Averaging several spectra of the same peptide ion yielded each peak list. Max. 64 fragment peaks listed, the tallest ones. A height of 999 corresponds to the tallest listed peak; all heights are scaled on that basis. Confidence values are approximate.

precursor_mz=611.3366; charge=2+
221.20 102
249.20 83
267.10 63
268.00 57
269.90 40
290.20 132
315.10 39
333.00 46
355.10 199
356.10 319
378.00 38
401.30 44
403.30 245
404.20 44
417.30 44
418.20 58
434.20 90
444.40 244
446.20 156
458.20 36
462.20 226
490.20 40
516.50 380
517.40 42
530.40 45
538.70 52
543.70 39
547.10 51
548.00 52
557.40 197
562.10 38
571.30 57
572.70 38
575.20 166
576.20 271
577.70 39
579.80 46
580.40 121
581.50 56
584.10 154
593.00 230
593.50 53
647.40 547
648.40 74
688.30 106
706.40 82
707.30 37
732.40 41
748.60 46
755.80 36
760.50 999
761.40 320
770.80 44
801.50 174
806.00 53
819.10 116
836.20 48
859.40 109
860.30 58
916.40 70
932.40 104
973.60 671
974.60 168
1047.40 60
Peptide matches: {"FTGGVLMLIDR": 0.99}
Modified residues: none
Chemical formula: C55H92N14O15S
Theoretical neutral mass: 1220.6587 Da
Matched intensity: 64%
Cleavages seen: 8 of 10
Taxon: Schizosaccharomyces pombe
Order taken from the database: F1-T2
Fragment assignments: 290.20: y(2), 403.30: y(3), 516.50: y(4), 647.40: y(5), 760.50: y(6), 859.40: y(7), 973.60: y(9), 249.20: b(2), 462.20: b(5), 575.20: b(6), 706.40: b(7), 932.40: b(9), 1047.40: b(10), 444.40: b(5)-18, 557.40: b(6)-18, 688.30: b(7)-18, 801.50: b(8)-18, 221.20: a(2), 404.20: y(3) isotope, 517.40: y(4) isotope, 648.40: y(5) isotope, 707.30: b(7) isotope, 761.40: y(6) isotope, 860.30: y(7) isotope, 974.60: y(9) isotope

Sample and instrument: The sample derives from Schizosaccharomyces pombe. Peptide fragmentation: CID. Fragment tolerance: 0.5 m/z.